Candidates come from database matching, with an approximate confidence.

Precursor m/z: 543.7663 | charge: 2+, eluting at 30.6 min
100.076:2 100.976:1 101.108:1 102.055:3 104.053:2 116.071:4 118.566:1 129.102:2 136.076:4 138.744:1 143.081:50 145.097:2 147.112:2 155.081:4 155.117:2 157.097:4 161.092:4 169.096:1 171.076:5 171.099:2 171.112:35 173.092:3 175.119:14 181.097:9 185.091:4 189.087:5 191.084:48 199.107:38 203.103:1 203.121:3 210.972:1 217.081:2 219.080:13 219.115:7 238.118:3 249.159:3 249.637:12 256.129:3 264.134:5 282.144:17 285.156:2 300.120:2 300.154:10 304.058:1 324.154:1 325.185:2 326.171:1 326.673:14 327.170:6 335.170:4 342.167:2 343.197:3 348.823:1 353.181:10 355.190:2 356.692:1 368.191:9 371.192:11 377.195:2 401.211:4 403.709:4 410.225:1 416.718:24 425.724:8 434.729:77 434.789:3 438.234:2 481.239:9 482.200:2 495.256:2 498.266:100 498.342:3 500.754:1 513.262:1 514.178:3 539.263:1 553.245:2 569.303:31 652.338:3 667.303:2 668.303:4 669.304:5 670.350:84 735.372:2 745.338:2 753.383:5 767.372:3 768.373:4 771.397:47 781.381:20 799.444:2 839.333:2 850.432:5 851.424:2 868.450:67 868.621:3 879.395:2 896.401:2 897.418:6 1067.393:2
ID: SMPTTAPPER
Assignment confidence: 99%
Elemental formula: C45H75N13O16S
Calculated mass: 1085.5175 Da
Species: Marchantia polymorpha
Neutral mass: 1085.518 Da
Residues the ladder does not order: S1-M2, P8-E9
Fragment annotation: 102.055 is immonium E; 104.053 is immonium M; 145.097 is internal TA-CO; 155.081 is internal TA-H2O; 169.096 is internal AP; 171.112 is internal PT-CO; 173.092 is internal TA; 175.119 is y1; 181.097 is internal PT-H2O; 185.091 is internal TT-H2O; 191.084 is a2; 199.107 is internal PT; 203.103 is internal TT; 219.080 is b2; 282.144 is internal PTT-H2O; 285.156 is y5²⁺; 300.154 is internal PTT; 324.154 is internal PPE; 326.673 is y6-H2O²⁺; 371.192 is internal PTTA; 377.195 is y7-H2O²⁺; 401.211 is y3; 425.724 is y8-H2O²⁺; 434.729 is y8²⁺; 481.239 is y4-NH3; 498.266 is y4; 569.303 is y5; 652.338 is y6-H2O; 668.303 is b7-H2O; 670.350 is y6; 753.383 is y7-H2O; 771.397 is y7; 850.432 is y8-H2O; 851.424 is y8-NH3; 868.450 is y8

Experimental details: Species of origin: Marchantia polymorpha. Conditions of this sample: run type: fraction series; material: thallus with rhizoids; pooled conditions: Tak-1, Tak-2, Mpfer-1, Mpmri-1; extract: strong cation exchange fractionation; fraction: SCX fraction 5. The sample was digested using trypsin. Instrument: Q Exactive Plus; fragmentation: HCD.